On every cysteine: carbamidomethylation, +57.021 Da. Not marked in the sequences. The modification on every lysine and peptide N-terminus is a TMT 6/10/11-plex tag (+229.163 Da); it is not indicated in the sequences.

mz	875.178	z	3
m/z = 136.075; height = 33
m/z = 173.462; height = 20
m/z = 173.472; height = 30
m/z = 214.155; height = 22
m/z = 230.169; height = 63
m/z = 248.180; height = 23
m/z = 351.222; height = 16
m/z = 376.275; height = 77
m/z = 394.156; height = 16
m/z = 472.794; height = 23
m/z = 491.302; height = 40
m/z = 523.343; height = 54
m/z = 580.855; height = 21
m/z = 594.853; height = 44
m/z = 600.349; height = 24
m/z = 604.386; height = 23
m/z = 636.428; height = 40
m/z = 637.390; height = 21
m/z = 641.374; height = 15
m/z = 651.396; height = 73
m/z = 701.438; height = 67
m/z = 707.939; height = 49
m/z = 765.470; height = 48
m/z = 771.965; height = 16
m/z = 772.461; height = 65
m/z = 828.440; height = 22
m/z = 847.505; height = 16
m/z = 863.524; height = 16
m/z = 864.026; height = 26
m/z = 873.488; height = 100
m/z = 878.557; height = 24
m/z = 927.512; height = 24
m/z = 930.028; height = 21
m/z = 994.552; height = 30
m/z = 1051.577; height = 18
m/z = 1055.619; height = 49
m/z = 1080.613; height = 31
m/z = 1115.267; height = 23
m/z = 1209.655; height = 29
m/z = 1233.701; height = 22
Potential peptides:
1. DEKLPFLLESDIELFK: secure, 99%
Molecular formula: C115[13C]12H202N21[15N]3O34 | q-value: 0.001 | Source protein: Dipeptidyl peptidase 3 (CTHT_0009590, G0S0D1) | Residues: 418-433 | Protein's organism: Chaetomium thermophilum | Neutral mass: 2622.512 Da | Cleavage: one end was not made by the enzyme | Order not fixed by the main ion series: D1-L4, P5-F6, S10-D11
Labelled peaks:
m/z = 136.075; height = 33; annotation = ?
m/z = 173.462; height = 20; annotation = ?
m/z = 173.472; height = 30; annotation = ?
m/z = 214.155; height = 22; annotation = ?
m/z = 230.169; height = 63; annotation = tag ion
m/z = 248.180; height = 23; annotation = ?
m/z = 351.222; height = 16; annotation = ?
m/z = 376.275; height = 77; annotation = y1
m/z = 394.156; height = 16; annotation = ?
m/z = 472.794; height = 23; annotation = b4++
m/z = 491.302; height = 40; annotation = ?
m/z = 523.343; height = 54; annotation = y2
m/z = 580.855; height = 21; annotation = ?
m/z = 594.853; height = 44; annotation = b6++
m/z = 600.349; height = 24; annotation = ?
m/z = 604.386; height = 23; annotation = ?
m/z = 636.428; height = 40; annotation = y3
m/z = 637.390; height = 21; annotation = ?
m/z = 641.374; height = 15; annotation = ?
m/z = 651.396; height = 73; annotation = b7++
m/z = 701.438; height = 67; annotation = ?
m/z = 707.939; height = 49; annotation = b8++
m/z = 765.470; height = 48; annotation = y4
m/z = 771.965; height = 16; annotation = ?
m/z = 772.461; height = 65; annotation = b9++
m/z = 828.440; height = 22; annotation = ?
m/z = 847.505; height = 16; annotation = ?
m/z = 863.524; height = 16; annotation = ?
m/z = 864.026; height = 26; annotation = ?
m/z = 873.488; height = 100; annotation = b11++
m/z = 878.557; height = 24; annotation = y5
m/z = 927.512; height = 24; annotation = ?
m/z = 930.028; height = 21; annotation = b12++
m/z = 994.552; height = 30; annotation = b13++
m/z = 1051.577; height = 18; annotation = ?
m/z = 1055.619; height = 49; annotation = ?
m/z = 1080.613; height = 31; annotation = y7
m/z = 1115.267; height = 23; annotation = ?
m/z = 1209.655; height = 29; annotation = y8
m/z = 1233.701; height = 22; annotation = ?

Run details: Species of origin: Thermochaetoides thermophila. The digesting enzyme was trypsin. Measured on Q Exactive Plus (HCD).